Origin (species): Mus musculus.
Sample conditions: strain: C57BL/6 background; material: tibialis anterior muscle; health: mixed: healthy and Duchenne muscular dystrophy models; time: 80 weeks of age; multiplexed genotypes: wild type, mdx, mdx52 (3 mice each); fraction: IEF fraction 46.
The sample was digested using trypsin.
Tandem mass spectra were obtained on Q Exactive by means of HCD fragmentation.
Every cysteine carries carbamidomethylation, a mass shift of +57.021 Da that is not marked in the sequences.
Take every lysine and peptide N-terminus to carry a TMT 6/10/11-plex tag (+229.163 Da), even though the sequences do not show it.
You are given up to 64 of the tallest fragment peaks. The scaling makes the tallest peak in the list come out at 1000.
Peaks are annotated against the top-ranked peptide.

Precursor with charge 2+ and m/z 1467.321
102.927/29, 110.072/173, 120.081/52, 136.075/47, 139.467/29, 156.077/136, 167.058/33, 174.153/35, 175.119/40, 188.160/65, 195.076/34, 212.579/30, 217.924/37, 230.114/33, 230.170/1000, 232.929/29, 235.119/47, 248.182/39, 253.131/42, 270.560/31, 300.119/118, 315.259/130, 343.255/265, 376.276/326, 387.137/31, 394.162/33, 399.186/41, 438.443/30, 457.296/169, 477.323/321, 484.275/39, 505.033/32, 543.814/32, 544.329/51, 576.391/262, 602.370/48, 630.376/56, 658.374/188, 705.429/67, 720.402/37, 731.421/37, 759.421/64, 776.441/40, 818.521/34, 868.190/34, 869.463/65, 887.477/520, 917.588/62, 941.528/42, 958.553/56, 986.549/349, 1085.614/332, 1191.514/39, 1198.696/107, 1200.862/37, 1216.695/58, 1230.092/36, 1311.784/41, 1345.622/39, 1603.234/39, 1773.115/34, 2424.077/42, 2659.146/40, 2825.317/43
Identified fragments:
y1 +K	376.28
y2 +T	477.32
y3 +V	576.39
y4 +E	705.43
y5 +L	818.52
y6 +V	917.59
y9 +PSD	1216.70
b1 +L	343.26
b2 +N	457.30
b3 +S	544.33
b4 +N	658.37
b5 +T	759.42
b6 +Q	887.48
b7 +V	986.55
b8 +V	1085.61
b9 +L	1198.70
b10 +L	1311.78
b6-H2O	869.46
a1	315.26
a4	630.38
a5	731.42
a7	958.55
int(TQ)	230.11
int(PSD)	300.12
int(PSDV)	399.19
cleaved tag	230.17
Likeliest peptide: LNSNTQVVLLSATM(ox)PSDVLEVTK (99%)
Modifications: oxidation on M14 | Calculated monoisotopic mass: 2932.6197 Da | Source protein: Eukaryotic initiation factor 4A-I (Eif4a1, P60843) | Position in protein: 203-225 | Neutral mass: 2932.627 Da | Order not shown by the fragments: S11-M14, P15-D17